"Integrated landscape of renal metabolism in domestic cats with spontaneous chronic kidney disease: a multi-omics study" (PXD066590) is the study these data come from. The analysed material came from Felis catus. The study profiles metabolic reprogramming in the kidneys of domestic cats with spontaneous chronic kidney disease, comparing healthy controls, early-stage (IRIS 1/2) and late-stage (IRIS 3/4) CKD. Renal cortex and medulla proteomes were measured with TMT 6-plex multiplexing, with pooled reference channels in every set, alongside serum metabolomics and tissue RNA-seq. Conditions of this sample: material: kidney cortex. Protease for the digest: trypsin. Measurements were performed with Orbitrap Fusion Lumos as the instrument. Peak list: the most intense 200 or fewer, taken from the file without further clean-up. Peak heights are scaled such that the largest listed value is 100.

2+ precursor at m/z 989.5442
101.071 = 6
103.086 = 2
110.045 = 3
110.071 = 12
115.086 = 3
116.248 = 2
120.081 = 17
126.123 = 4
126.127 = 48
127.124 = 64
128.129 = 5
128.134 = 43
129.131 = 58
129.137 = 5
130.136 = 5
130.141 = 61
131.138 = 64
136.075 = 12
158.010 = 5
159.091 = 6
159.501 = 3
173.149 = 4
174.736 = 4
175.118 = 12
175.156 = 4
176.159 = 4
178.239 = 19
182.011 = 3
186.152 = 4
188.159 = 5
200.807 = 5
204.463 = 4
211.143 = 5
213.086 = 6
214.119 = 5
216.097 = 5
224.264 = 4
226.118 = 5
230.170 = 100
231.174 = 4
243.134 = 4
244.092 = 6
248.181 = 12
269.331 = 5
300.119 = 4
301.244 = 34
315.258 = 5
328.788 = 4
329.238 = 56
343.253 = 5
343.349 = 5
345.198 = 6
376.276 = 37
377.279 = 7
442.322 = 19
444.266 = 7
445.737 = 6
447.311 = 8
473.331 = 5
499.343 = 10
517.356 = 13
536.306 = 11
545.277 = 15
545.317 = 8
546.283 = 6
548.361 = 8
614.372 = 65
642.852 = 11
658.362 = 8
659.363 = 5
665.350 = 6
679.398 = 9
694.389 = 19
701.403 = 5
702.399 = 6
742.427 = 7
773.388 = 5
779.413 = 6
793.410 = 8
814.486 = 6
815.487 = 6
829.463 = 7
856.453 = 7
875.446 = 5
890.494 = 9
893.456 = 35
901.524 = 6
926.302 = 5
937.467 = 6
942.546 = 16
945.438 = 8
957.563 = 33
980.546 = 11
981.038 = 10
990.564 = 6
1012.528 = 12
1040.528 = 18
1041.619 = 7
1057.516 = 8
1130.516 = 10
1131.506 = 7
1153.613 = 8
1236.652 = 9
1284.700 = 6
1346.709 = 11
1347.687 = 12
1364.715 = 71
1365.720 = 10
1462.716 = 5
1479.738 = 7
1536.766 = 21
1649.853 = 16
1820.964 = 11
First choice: [+229.1629]-VIGN[+0.9840]QSLVNELAFTSR
Reliability: near certain, 99%
Next best: none found
Theoretical neutral mass: 1977.0734 Da
Precursor error: +0.2 ppm
Share of listed intensity explained: 62%
Cleavages seen: 10 of 15
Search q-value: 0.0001
From protein: Enoyl-CoA hydratase 1 (ECH1, A0ABI8AAK7)
Annotation: y1+ +R = 175.118, y6+ = 694.389, y8+ +NE = 937.467, y11+ +SLV = 1236.652, y12+ +Q = 1364.715, y13+ +N[+0.9840] = 1479.738, y14+ +G = 1536.766, y15+ +I = 1649.853, b1+ +[+229.1629]-V = 329.238, b2+ +I = 442.322, b3+ +G = 499.343, b4+ +N[+0.9840] = 614.372, b5+ +Q = 742.427, b6+ +S = 829.463, b7+ +L = 942.546, b8+ +V = 1041.619, b10+ +NE = 1284.700, y12-H2O+ = 1346.709, y12-NH3+ = 1347.687, y13-NH3+ = 1462.716, a1+ = 301.244, parent-H2O++ = 980.546, int(VN) = 214.119, int(QS) = 216.097, int(EL) = 243.134, int(N[+0.9840]Q) = 244.092, Imm-Q = 101.071, Imm-F = 120.081, whole tag = 230.170, reporter = 126.123, reporter = 126.127, reporter = 127.124, reporter = 128.129, reporter = 128.134, reporter = 129.131, reporter = 129.137, reporter = 130.136, reporter = 130.141, reporter = 131.138, whole tag iso1 = 231.174, y12+ iso1 = 1365.720